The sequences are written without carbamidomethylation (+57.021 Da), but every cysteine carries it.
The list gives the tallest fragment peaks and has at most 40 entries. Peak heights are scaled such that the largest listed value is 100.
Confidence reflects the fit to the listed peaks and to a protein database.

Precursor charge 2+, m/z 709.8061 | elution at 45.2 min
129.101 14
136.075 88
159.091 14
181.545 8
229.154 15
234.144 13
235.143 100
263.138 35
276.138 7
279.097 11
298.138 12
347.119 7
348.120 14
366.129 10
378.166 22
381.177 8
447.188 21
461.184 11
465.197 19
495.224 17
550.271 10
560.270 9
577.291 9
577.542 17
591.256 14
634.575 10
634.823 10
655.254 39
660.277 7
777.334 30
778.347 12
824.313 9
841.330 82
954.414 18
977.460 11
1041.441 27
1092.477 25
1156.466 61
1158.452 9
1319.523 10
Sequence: VYDSIWCNM(ox)KS (secure, 99%)
Theoretical neutral mass: 1417.6006 Da; Mass error: -2.1 ppm; Cleavages seen: 9 of 10; From protein: Mammaglobin-B (SCGB2A1, O75556); Residues: 84-94
Assignments: 136.075: immonium Y | 159.091: immonium W | 234.144: y2 | 235.143: a2 | 263.138: b2 | 276.138: M(ox)K internal | 279.097: YD internal | 348.120: YDS-18 internal | 366.129: YDS internal | 378.166: b3 | 381.177: y3 | 447.188: b4-18 | 465.197: b4 | 495.224: y4 | 560.270: b5-18 | 591.256: y5-64 | 655.254: y5 | 660.277: y10^2 | 777.334: y6-64 | 824.313: y6-17 | 841.330: y6 | 954.414: y7 | 1041.441: y8 | 1092.477: y9-64 | 1156.466: y9 | 1319.523: y10

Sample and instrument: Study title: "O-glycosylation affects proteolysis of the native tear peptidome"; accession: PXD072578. Source organism: Homo sapiens. Sample conditions: material: tear fluid; extract: endogenous peptides (10 kDa filtrate). Prep note: protease digestion skipped. The instrument was Orbitrap Eclipse, and the fragmentation method was HCD.